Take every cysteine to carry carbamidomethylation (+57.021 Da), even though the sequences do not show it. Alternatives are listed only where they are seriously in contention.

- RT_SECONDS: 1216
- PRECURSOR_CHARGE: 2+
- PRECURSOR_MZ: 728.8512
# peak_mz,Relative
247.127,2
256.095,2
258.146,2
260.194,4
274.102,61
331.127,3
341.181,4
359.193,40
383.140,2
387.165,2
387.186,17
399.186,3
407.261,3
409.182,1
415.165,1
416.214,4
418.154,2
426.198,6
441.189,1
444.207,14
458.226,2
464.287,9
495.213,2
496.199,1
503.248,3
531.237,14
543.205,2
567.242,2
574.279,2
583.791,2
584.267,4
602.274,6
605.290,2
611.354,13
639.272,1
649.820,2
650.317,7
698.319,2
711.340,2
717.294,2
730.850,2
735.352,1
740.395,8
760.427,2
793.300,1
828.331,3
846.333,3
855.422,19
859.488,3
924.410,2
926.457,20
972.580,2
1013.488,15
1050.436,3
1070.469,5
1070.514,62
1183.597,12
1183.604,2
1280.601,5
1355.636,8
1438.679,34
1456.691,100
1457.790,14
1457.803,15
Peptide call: TGDIGSADEFGFLK
Confidence in the match: almost certain
Modified residues: none; Calculated mass: 1455.6882 Da; Precursor mass error: -0.2 ppm; Backbone bonds with an ion: 12 of 13; Taxon: Akkermansia muciniphila; Observed mass: 1455.688 Da; Order not fixed by the main ion series: L13-K14
Ions assigned:
- b3-H2O, 256.095
- int(IGS), 258.146
- y2, 260.194
- b3, 274.102
- a4, 359.193
- b4, 387.186
- y3, 407.261
- a5, 416.214
- b5-H2O, 426.198
- b5, 444.207
- y4, 464.287
- a6, 503.248
- b6, 531.237
- a7, 574.279
- y11-NH3²⁺, 583.791
- b7-H2O, 584.267
- b7, 602.274
- y5, 611.354
- y12²⁺, 649.820
- b8, 717.294
- y6, 740.395
- b9-H2O, 828.331
- b9, 846.333
- y7, 855.422
- y8, 926.457
- y9, 1013.488
- b11, 1050.436
- y10, 1070.514
- y11, 1183.597
- y12-H2O, 1280.601
- y13, 1355.636
- prec, 1456.691

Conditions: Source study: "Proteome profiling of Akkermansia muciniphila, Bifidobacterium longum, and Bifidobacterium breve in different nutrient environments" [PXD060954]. The sample was sourced from Akkermansia muciniphila ATCC BAA-835. Conditions of this sample: strain: ATCC BAA-835; treatment: monoculture; medium: BHI base medium; material: cell pellet; time: 24 h. The protease used was trypsin. Instrument of acquisition: timsTOF Pro.